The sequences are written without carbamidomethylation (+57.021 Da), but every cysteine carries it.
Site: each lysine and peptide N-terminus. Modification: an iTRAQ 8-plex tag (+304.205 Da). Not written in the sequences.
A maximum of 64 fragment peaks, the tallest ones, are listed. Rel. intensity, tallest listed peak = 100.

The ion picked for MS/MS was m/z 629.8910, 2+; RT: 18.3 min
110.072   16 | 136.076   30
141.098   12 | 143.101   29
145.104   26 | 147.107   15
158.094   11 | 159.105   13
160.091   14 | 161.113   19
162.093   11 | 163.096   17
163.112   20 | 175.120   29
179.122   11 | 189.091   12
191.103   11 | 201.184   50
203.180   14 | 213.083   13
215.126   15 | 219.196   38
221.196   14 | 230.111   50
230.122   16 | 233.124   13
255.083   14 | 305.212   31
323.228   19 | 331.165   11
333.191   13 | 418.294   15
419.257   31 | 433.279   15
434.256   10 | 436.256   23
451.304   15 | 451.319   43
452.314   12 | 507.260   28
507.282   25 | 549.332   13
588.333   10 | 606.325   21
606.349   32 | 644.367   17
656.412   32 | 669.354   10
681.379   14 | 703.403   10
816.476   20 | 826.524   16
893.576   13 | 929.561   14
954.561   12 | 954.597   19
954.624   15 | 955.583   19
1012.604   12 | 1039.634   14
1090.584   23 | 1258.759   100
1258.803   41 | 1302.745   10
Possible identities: {"QGIPLITGR": "good"}
Chemical formula: C49[13C]7H99N16[15N]O15; Monoisotopic mass: 1257.7712 Da; Precursor error: -3.0 ppm; Explained intensity: 10%; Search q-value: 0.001; Observed mass: 1257.767 Da; Stretches of unproven order: G2-I3, P4-I6, T7-G8
Peak identities:
- y1, 175.120
- y3, 333.191
- y6, 656.412
- y8, 826.524
- b1, 433.279
- y1-NH3, 158.094
- y4-NH3^2+, 215.126

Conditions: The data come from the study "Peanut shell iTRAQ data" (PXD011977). Sample: Arachis hypogaea. The sample: run type: fraction series; material: shell; extract: high-pH reversed-phase peptide fraction; itraq channels: mixed treatment conditions. The peptides come from proteins digested with trypsin. Instrument | TripleTOF 5600.